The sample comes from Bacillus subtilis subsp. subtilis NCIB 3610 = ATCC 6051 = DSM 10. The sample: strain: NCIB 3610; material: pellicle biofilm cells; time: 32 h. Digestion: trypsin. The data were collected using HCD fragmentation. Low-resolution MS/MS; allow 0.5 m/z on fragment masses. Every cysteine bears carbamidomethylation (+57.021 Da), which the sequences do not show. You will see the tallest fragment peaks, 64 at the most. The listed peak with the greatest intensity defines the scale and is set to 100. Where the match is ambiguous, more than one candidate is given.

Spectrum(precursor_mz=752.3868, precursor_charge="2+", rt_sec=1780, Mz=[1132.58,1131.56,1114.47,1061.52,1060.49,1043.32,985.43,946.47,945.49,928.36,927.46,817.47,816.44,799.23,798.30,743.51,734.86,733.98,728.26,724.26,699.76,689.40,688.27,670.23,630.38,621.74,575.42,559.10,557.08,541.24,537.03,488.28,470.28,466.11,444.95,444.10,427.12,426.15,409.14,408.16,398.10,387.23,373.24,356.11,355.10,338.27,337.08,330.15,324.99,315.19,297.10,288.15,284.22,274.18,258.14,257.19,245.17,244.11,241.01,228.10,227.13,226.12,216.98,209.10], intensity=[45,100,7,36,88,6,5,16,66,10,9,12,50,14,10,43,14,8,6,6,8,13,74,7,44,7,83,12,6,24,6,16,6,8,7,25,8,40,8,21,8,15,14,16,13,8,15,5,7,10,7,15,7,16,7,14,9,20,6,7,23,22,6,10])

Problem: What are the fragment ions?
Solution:
y2: 274.18
y3: 387.23
y4: 488.28
y5: 575.42
y7: 816.44
y8: 945.49
y9: 1060.49
y10: 1131.56
y11^2: 630.38
b3: 373.24
b4: 444.10
b5: 559.10
y2-NH3: 257.19
y4-H2O: 470.28
y8-H2O: 927.46
y10-NH3: 1114.47
b2-H2O: 227.13
b3-H2O: 355.10
b3-NH3: 356.11
b4-H2O: 426.15
b5-H2O: 541.24
b6-H2O: 670.23
b7-H2O: 798.30
b7-NH3: 799.23
a2: 216.98
b6 or y6: 688.27
prec-H2O^2: 743.51
b4 isotope: 444.95
y7 isotope: 817.47
y8 isotope: 946.47
y9 isotope: 1061.52
y10 isotope: 1132.58

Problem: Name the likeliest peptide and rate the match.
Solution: EDKADEQISTIVR, near certain

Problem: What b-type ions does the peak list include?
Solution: b3, b4 and b5.